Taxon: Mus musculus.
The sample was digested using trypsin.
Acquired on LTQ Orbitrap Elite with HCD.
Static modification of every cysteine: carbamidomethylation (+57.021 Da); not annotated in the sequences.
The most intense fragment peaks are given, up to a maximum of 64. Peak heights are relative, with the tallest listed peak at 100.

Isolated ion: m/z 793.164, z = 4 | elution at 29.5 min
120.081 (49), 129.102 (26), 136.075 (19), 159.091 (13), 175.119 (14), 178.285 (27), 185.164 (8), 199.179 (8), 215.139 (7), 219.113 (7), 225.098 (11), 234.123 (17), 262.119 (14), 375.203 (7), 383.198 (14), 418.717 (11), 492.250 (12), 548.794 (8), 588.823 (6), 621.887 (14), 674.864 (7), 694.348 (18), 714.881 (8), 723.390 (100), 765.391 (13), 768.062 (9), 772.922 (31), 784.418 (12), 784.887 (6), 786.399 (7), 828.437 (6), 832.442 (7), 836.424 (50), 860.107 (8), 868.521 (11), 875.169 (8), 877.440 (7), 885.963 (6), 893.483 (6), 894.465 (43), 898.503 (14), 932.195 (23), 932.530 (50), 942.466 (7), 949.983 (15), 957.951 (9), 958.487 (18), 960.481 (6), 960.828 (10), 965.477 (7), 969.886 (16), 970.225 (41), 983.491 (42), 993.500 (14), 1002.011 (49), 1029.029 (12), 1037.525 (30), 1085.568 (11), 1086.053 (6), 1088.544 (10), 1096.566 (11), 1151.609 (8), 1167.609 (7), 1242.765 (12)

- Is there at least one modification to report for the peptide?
  No reportable modification.

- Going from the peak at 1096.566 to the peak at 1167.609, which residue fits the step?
  Taking the difference yields 71.043, in agreement with alanine (A), residue mass 71.037.

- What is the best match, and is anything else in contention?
  SHIENIAAFLASQNEVPATPLEELTYRR
Match confidence: 99%
Close rivals: none close

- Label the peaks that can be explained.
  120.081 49 imm. F
129.102 26 none
136.075 19 imm. Y
159.091 13 none
175.119 14 y1
178.285 27 none
185.164 8 none
199.179 8 none
215.139 7 int(LT)
219.113 7 int(AF)
225.098 11 b2
234.123 17 none
262.119 14 none
375.203 7 none
383.198 14 b7(2+)
418.717 11 b8(2+)
492.250 12 b9(2+)
548.794 8 b10(2+)
588.823 6 y9(2+)
621.887 14 none
674.864 7 y11(2+)
694.348 18 b6
714.881 8 y12-NH3(2+)
723.390 100 y12(2+)
765.391 13 b7
768.062 9 none
772.922 31 y13(2+)
784.418 12 none
784.887 6 none
786.399 7 none
828.437 6 y14-H2O(2+)
832.442 7 none
836.424 50 b8
860.107 8 none
868.521 11 none
875.169 8 none
877.440 7 none
885.963 6 y15-NH3(2+)
893.483 6 none
894.465 43 y15(2+)
898.503 14 none
932.195 23 none
932.530 50 none
942.466 7 none
949.983 15 y16-NH3(2+)
957.951 9 none
958.487 18 y16(2+)
960.481 6 none
960.828 10 none
965.477 7 b9-H2O
969.886 16 none
970.225 41 none
983.491 42 b9
993.500 14 y17-NH3(2+)
1002.011 49 y17(2+)
1029.029 12 y18-NH3(2+)
1037.525 30 y18(2+)
1085.568 11 y19-NH3(2+)
1086.053 6 none
1088.544 10 none
1096.566 11 b10
1151.609 8 none
1167.609 7 b11
1242.765 12 none

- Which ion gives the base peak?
  mz=723.390; ion=y12(2+); description=the last 12 residues (PATPLEELTYRR), charge 2+